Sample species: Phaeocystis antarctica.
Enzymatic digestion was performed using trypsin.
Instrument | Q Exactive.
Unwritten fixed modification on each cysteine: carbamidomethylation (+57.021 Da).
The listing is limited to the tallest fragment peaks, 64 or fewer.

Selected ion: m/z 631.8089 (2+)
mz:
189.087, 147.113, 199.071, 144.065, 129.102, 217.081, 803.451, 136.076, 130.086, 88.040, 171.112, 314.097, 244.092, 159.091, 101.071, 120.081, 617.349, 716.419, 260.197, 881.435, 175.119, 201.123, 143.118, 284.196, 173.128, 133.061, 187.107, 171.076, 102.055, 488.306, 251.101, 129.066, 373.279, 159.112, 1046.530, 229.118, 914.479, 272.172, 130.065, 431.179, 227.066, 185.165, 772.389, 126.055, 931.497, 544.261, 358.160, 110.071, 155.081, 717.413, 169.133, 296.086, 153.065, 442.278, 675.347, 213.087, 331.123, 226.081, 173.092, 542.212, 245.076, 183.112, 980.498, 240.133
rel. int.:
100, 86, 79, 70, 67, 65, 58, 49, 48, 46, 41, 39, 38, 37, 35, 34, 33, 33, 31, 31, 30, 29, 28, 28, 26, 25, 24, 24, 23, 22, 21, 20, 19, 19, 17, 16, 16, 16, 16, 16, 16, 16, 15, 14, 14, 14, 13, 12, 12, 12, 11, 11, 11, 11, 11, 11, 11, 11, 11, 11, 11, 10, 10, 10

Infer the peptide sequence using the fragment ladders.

Precursor at m/z 631.8089 and 2+, hence neutral mass 1261.603 Da.

Here is the y series, read from the C-terminus and starting from water plus a proton (19.018):
y1 147.113: +128.095 = K
y2 260.197: +113.084 = L/I
y3 373.279: +113.082 = L/I
y4 488.306: +115.027 = D
y5 617.349: +129.043 = E
y6 716.419: +99.070 = V
y7 803.451: +87.032 = S
y9 1046.530: +243.079 = a gap that may be D + Q, or E + N (this step gives no order)
From the final y ion to the full peptide (MH+): 216.08 = a gap that may be D + T, or E + S (this step gives no order)

The steps fix [216.08][243.079]SVEDLLK, where a mass stands for residues that they leave open. Leu and Ile weigh the same, so both are written L.

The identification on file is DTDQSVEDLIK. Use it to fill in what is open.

216.08 = DT (calculated 216.075)
243.079 = DQ (calculated 243.086)
Its calculated mass is 1261.604 Da, and the precursor gives 1261.603.

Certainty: confident
What each peak is: 88.040 a1 | 101.071 imm Q | 102.055 imm E | 129.102 y1-H2O | 130.086 y1-NH3 | 147.113 y1 | 159.112 internal-SV-CO | 187.107 internal-SV | 189.087 a2 | 199.071 b2-H2O | 201.123 internal-VE-CO | 217.081 b2 | 227.066 internal-ED-H2O | 229.118 internal-VE | 244.092 internal-DQ | 245.076 internal-ED | 260.197 y2 | 314.097 b3-H2O | 331.123 internal-DQS | 358.160 internal-EDL | 373.279 y3 | 431.179 internal-SVED | 488.306 y4 | 617.349 y5 | 716.419 y6 | 803.451 y7 | 914.479 y8-NH3 | 1046.530 y9